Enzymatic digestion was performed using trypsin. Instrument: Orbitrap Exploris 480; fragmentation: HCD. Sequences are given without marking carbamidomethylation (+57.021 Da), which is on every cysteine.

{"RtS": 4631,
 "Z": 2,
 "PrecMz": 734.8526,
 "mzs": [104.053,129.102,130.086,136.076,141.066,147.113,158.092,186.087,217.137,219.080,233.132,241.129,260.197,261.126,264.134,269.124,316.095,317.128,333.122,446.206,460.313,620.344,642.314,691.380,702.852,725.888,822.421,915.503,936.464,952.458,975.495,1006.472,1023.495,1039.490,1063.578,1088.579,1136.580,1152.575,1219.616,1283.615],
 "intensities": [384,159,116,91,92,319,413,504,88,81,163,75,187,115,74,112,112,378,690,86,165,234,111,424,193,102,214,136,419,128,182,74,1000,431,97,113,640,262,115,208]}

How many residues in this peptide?
Length: 13 residues.

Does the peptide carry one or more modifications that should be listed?
Yes, it has oxidation on M3.

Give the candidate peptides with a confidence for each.
NAM(+15.99)LSNMACSLIK [0.99]

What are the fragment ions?
y9 at 1023.50, b3 at 333.12, y10 at 1136.58, b2 at 186.09, y6 at 691.38, y8 at 936.46, a2 at 158.09, imm M at 104.05, NMA internal at 317.13, y1 at 147.11, y5 at 620.34, y7 at 822.42, y11 at 1283.62, precursor-CH4SO^2 at 702.85, y2 at 260.20, y4 at 460.31, M(+15.99)L-CO internal at 233.13, y1-H2O at 129.10, y1-NH3 at 130.09, M(+15.99)L internal at 261.13, y11-CH4SO at 1219.62, b3-CH4SO at 269.12, b3-NH3 at 316.10, y11^2 at 642.31, b4 at 446.21, AM(+15.99) internal at 219.08, y9-NH3 at 1006.47